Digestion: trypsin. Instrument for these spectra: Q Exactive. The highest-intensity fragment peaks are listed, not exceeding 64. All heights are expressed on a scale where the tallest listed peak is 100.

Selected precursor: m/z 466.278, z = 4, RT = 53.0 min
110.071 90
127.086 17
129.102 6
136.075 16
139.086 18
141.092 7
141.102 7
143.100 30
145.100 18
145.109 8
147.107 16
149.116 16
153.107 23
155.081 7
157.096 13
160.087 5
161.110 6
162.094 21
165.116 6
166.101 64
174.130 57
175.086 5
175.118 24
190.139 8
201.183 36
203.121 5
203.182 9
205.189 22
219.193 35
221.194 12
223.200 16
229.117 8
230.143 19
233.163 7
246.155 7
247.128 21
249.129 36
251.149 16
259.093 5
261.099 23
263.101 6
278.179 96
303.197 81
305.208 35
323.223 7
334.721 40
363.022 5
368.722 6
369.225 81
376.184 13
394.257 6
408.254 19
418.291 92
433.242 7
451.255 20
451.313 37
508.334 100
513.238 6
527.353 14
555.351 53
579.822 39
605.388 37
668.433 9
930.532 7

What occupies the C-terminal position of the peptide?
That is lysine (K).

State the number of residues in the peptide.
The peptide is 11 residues long.

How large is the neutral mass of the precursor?
From (m/z − 1.00728) × 4 we get 1861.083 Da.

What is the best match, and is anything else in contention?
{"[iTRAQ8plex]-IHLFDIDVPGK[iTRAQ8plex]": 0.99}

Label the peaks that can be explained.
110.071 immonium H, 127.086 int. PG-CO, 155.081 int. PG, 229.117 int. DI, 246.155 y2-NH3++, 251.149 int. HL, 263.101 int. FD, 278.179 b2++, 303.197 y3++, 305.208 cleaved tag, 334.721 b3++, 376.184 int. LFD, 408.254 b4++, 418.291 b1+, 451.313 y1+, 508.334 y2+, 513.238 int. HLFD, 527.353 a2+, 555.351 b2+, 579.822 b7++, 605.388 y3+, 668.433 b3+, 930.532 b5+

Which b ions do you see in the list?
b1, b2, b3, b4, b5 and b7.

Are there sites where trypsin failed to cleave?
Count: 0.